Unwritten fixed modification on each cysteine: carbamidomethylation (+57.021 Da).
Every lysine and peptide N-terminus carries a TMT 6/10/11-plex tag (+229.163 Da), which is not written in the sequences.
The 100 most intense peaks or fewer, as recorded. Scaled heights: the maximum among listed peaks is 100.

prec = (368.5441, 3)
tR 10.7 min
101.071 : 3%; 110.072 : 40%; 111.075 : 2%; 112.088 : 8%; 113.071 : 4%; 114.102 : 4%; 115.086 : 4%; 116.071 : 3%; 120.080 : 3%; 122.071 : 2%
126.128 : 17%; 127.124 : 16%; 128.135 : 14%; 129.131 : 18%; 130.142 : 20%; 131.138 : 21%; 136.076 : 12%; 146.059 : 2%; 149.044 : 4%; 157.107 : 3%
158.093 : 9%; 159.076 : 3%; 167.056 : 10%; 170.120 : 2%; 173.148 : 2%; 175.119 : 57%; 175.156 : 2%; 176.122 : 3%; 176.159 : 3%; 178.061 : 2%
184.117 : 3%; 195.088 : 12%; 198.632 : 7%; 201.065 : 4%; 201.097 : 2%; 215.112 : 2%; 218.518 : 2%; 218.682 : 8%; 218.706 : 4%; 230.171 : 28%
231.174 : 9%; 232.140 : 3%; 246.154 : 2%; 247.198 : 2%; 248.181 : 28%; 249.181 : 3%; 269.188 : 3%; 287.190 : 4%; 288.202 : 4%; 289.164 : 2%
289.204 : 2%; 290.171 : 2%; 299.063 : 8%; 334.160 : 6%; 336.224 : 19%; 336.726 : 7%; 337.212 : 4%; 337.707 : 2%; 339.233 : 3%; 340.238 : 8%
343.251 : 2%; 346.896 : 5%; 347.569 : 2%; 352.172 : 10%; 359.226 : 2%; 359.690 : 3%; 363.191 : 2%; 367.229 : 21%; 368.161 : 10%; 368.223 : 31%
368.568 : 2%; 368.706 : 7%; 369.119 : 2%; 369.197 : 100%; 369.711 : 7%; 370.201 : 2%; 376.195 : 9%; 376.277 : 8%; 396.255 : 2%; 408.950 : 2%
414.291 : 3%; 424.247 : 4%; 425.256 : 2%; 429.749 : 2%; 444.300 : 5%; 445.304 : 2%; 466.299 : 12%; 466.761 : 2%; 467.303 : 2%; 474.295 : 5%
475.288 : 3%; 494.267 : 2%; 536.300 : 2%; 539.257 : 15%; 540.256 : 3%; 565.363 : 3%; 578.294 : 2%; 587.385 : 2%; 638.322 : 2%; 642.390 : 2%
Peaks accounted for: Imm-H = 110.07, Imm-H iso1 = 111.08, Imm-R-NH3 = 112.09, tag reporter = 126.13, tag reporter = 127.12, tag reporter = 128.14, tag reporter = 129.13, tag reporter = 130.14, tag reporter = 131.14, Imm-Y = 136.08, y1-H2O = 157.11, y1-NH3 = 158.09, y1 = 175.12, y1 iso1 = 176.12, b1++ = 184.12, y2-NH3 = 215.11, tag ion = 230.17, tag ion iso1 = 231.17, y2 = 232.14, y3 = 289.16, a1 = 339.23, y4 = 376.20, b2 = 466.30, b2 iso1 = 467.30, y5 = 539.26, y5 iso1 = 540.26, b3 = 565.36, y6 = 638.32
Peptide: HVVYSGGR
Reliability: confident
Alternative assignments: -
Calculated mass: 1102.6086 Da | Intensity explained: 42% | Protein match: Mitochondrial uncoupling protein 4 (Slc25a27, Q9EPH5) | Protein positions: 97-104 | Organism: Rattus norvegicus | Observed mass: 1102.610 Da | Order taken from the database: none

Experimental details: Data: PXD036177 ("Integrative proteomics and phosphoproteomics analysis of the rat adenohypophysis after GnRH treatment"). Organism of origin: Rattus norvegicus. The sample: material: adenohypophysis; multiplexed conditions: negative control and GnRH (gonadorelin) treated. enzyme=trypsin. These are HCD spectra acquired on Q Exactive HF.